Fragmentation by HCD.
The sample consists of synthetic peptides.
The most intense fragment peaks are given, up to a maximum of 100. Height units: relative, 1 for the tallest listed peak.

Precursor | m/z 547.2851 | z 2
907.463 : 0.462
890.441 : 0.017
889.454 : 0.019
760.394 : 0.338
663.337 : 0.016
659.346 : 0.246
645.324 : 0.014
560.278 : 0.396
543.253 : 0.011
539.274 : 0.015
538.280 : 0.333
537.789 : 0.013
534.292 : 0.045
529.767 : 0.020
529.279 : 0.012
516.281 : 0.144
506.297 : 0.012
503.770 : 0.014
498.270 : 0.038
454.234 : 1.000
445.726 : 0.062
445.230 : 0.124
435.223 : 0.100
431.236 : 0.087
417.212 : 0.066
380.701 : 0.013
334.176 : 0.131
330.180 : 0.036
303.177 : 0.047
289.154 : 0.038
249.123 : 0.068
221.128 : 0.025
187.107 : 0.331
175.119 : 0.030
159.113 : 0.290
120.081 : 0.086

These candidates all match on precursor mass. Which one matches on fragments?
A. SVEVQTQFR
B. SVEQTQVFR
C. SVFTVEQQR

C
b and y ions matched to peaks: 5 for A, 5 for B and 16 for C.

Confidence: 99%
Identified fragments:
  120.081 imm. F
  159.113 a2
  175.119 y1
  187.107 b2
  221.128 internal FT-CO
  249.123 internal FT
  303.177 y2
  330.180 y5++
  334.176 b3
  380.701 y6++
  417.212 b4-H2O
  431.236 y3
  435.223 b4
  445.230 y7-H2O++
  445.726 y7-NH3++
  454.234 y7++
  503.770 y8++
  506.297 a5
  516.281 b5-H2O
  534.292 b5
  538.280 precursor-H2O++
  543.253 y4-NH3
  560.278 y4
  645.324 b6-H2O
  659.346 y5
  663.337 b6
  760.394 y6
  889.454 y7-H2O
  890.441 y7-NH3
  907.463 y7